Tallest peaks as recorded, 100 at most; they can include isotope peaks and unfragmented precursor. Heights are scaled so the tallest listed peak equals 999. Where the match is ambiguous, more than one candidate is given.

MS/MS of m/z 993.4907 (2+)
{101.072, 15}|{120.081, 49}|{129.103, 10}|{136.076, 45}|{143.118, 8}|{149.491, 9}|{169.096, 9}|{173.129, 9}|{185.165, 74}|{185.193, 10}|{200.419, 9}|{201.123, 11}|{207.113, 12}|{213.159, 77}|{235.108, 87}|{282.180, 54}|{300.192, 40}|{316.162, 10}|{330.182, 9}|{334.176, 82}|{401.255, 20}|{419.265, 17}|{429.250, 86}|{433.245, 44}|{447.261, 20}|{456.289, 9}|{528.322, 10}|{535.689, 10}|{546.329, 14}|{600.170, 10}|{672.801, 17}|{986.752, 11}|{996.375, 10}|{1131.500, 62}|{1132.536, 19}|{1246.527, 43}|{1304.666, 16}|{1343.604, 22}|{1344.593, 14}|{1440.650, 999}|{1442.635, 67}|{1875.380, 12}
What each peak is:
m/z 1131.500: y9
m/z 1246.527: y10
m/z 1343.604: y11
m/z 1440.650: y12
m/z 213.159: b2
m/z 300.192: b3
m/z 447.261: b4
m/z 546.329: b5
m/z 282.180: b3-H2O
m/z 429.250: b4-H2O
m/z 528.322: b5-H2O
m/z 185.165: a2
m/z 419.265: a4
m/z 173.129: int. IS-CO
m/z 201.123: int. IS
m/z 207.113: int. SF-CO
m/z 235.108: int. SF
m/z 334.176: int. SFV
m/z 120.081: immonium F
m/z 136.076: immonium Y
Sequence: VISFVPPDGEFELMSYR (fairly confident)
PTMs: none
Calculated mass: 1984.9605 Da
Precursor mass error: +3.2 ppm
Bond coverage: 7 of 16
Species: Trypanosoma brucei
Order not fixed by the main ion series: V1-I2, G9-R17

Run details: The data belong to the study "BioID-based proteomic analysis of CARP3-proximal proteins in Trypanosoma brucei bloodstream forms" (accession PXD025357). Taxon: Trypanosoma brucei. Sample conditions: material: cells; time: bloodstream form. Proteins were digested with trypsin. Data were collected on Q Exactive. The peak lists were processed by MaxQuant, which moves fragments of known charge to their 1+ m/z.